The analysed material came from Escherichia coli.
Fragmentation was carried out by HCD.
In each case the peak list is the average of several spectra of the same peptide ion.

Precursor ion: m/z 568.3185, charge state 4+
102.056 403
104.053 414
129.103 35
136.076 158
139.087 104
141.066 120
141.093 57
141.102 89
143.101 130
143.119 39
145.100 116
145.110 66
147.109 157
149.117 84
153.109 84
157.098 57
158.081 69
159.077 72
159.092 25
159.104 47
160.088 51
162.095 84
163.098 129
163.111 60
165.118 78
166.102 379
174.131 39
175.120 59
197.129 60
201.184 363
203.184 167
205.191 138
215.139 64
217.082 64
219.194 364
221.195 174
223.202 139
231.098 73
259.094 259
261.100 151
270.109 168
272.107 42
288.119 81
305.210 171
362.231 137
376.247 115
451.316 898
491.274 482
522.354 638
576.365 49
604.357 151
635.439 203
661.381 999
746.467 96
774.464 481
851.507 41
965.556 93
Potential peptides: {"(itraq8)-GELGIMGTELNSELAK(itraq8)": 0.99}
PTMs: an iTRAQ 8-plex tag on the N-terminus and an iTRAQ 8-plex tag on K16
Theoretical neutral mass: 2269.2449 Da
Matched intensity: 58%
Cleavages seen: 10 of 15
Organism: Escherichia coli
Annotation:
102.056 403 Imm-E
104.053 414 Imm-M
129.103 35 ?
136.076 158 ?
139.087 104 ?
141.066 120 internal-GT-H2O
141.093 57 ?
141.102 89 ?
143.101 130 ?
143.119 39 ?
145.100 116 ?
145.110 66 ?
147.109 157 ?
149.117 84 ?
153.109 84 ?
157.098 57 ?
158.081 69 ?
159.077 72 internal-GT
159.092 25 ?
159.104 47 ?
160.088 51 ?
162.095 84 ?
163.098 129 ?
163.111 60 ?
165.118 78 ?
166.102 379 ?
174.131 39 ?
175.120 59 ?
197.129 60 ?
201.184 363 ?
203.184 167 ?
205.191 138 ?
215.139 64 ?
217.082 64 internal-SE
219.194 364 ?
221.195 174 ?
223.202 139 ?
231.098 73 internal-TE
259.094 259 ?
261.100 151 ?
270.109 168 internal-GTE-H2O
272.107 42 ?
288.119 81 internal-GTE
305.210 171 intact tag
362.231 137 b_1
376.247 115 ?
451.316 898 y_1
491.274 482 b_2
522.354 638 y_2
576.365 49 a_3
604.357 151 b_3
635.439 203 y_3
661.381 999 b_4
746.467 96 y_4-H2O
774.464 481 b_5
851.507 41 y_5
965.556 93 y_6